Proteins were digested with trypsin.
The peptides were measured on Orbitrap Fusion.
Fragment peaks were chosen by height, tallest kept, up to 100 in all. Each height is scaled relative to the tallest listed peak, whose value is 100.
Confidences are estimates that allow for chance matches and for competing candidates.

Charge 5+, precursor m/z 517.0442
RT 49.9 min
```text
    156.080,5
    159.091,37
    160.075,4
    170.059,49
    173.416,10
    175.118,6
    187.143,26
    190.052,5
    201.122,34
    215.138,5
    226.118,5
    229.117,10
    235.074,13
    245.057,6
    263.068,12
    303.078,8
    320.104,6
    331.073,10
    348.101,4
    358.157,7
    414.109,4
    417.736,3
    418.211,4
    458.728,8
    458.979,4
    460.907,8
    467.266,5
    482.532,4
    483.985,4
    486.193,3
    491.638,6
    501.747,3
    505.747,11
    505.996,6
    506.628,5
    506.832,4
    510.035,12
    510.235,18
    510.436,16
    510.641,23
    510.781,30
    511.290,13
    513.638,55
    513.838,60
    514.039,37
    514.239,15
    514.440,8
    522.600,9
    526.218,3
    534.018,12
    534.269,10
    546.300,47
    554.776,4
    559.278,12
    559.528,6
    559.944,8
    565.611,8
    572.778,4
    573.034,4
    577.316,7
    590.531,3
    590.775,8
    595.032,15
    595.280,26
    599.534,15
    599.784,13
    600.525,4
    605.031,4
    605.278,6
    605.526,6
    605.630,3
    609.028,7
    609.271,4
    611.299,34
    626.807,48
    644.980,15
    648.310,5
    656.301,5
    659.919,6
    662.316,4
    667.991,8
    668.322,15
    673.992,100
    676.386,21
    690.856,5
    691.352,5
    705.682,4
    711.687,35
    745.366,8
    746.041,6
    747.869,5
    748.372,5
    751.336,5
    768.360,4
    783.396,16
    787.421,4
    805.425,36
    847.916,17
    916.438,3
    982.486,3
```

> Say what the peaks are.
673.99 → y17^3
513.84 → precursor-NH3^5 isotope
513.64 → precursor-NH3^5
626.81 → y10^2
546.30 → y9^2
159.09 → imm(W)
514.04 → precursor-NH3^5 2nd isotope
711.69 → y18^3
611.30 → y15^3
510.78 → y8^2
847.92 → y14^2
783.40 → y13^2
514.24 → precursor-NH3^5 3rd isotope
644.98 → y16^3
522.60 → y13^3
565.61 → y14^3
745.37 → y19^3
460.91 → y11^3
175.12 → y1
320.10 → a2
691.35 → y11^2 isotope
748.37 → y12^2 isotope
747.87 → y12^2
467.27 → y7^2
690.86 → y11^2
348.10 → b2
418.21 → y10^3
916.44 → y15^2

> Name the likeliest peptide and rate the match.
WC(cm)TISTHEANKC(cm)ASFRENVLR
Posterior probability: 0.99

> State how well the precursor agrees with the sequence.
Error -0.1 ppm vs. calculated m/z 517.0443.

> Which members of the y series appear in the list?
y1, y7, y8, y9, y10, y11, y12, y13, y14, y15, y16, y17, y18 and y19.

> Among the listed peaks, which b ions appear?
b2.